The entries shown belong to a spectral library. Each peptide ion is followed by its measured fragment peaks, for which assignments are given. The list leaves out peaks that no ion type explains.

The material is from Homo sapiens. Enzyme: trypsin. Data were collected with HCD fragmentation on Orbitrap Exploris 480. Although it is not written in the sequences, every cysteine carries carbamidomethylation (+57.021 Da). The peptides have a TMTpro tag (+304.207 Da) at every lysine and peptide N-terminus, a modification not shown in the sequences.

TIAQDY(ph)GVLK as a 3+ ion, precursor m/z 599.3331
(101.071 125) [immonium Q]
(136.075 150) [immonium Y]
(216.042 578) [immonium Y(ph)]
(406.262 223) [b1]
(416.085 218) [int DY(ph)G]
(451.319 746) [y1]
(519.345 553) [b2]
(564.403 999) [y2]
(590.383 334) [b3]
(718.443 312) [b4]
(720.494 221) [y4]
(833.470 290) [b5]
(1133.522 204) [b7]
P(correct): 0.99

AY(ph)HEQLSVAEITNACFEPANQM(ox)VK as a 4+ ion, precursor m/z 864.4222
(120.081 373) [immonium F]
(169.097 118) [int PA]
(216.098 133) [int TN]
(277.118 99) [int FE]
(283.140 121) [int PAN]
(378.673 93) [b3(2+)]
(411.199 96) [int PANQ]
(451.320 671) [y1]
(507.224 490) [b5(2+)]
(522.312 106) [y7-CH4SO(2+)]
(545.798 185) [y7-NH3(2+)]
(550.388 431) [y2]
(554.311 468) [y7(2+)]
(563.766 458) [b6(2+)]
(598.277 422) [b7-H2O(2+)]
(607.282 220) [b7(2+)]
(633.425 141) [y3-CH4SO]
(647.811 387) [b8-H2O(2+)]
(656.816 198) [b8(2+)]
(692.335 503) [b9(2+)]
(697.423 164) [y3]
(756.856 999) [b10(2+)]
(813.398 285) [b11(2+)]
(825.482 128) [y4]
(854.916 323) [b12-H2O(2+)]
(855.418 374) [b12-H2O(2+) isotope]
(885.383 104) [b4]
(939.526 89) [y5]
(956.462 250) [b14(2+)]
(1013.441 105) [b5]
(1043.616 192) [y7-CH4SO]
(1107.614 236) [y7]
(1126.525 135) [b6]
(1383.664 91) [b9]
P(correct): 0.99

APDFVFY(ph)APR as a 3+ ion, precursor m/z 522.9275
(120.080 999) [immonium F]
(216.041 491) [immonium Y(ph)]
(305.214 115) [whole tag]
(343.208 105) [y3]
(376.251 230) [b1]
(586.237 239) [y4]
(588.329 430) [b3]
(733.305 734) [y5]
(735.399 252) [b4]
P(correct): 0.99